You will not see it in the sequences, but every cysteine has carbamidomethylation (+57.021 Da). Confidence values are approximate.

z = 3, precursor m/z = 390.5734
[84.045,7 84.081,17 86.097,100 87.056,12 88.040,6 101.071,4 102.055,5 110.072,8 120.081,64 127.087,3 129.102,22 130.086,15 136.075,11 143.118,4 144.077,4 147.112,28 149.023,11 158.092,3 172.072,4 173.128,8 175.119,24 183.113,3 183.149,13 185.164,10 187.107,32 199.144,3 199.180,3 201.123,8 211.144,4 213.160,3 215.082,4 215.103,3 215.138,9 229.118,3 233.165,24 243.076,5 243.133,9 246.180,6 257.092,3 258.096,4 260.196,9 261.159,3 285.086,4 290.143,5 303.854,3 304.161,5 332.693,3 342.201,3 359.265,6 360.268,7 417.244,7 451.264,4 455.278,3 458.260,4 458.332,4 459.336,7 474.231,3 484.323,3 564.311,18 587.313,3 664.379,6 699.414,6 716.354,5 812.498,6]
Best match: FIPLARPEVK 80% / IEVLIDIINK 15%
Fragment matches under the best match: 84.045 -> imm(E-H2O); 84.081 -> imm(K-NH3); 86.097 -> imm(L/I); 102.055 -> imm(E); 120.081 -> imm(F); 129.102 -> y1-H2O; 130.086 -> y1-NH3; 147.112 -> y1; 183.149 -> int IP-CO; 201.123 -> int EV-CO; 211.144 -> int IP; 229.118 -> int EV; 233.165 -> a2; 246.180 -> y2; 261.159 -> b2; 303.854 -> y8³⁺; 455.278 -> y8²⁺; 664.379 -> int PLARPE; 699.414 -> y6; 812.498 -> y7

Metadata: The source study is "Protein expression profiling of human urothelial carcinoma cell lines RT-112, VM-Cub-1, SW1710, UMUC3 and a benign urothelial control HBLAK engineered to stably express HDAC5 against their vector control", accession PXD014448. Sample origin: Homo sapiens. Conditions of this sample: strain: UM-UC-3; material: cultured cells; genotype: empty vector control; health: urothelial carcinoma; medium: DMEM GlutaMAX with 10% fetal calf serum. The peptides result from digestion with trypsin. Acquisition: HCD on Q Exactive.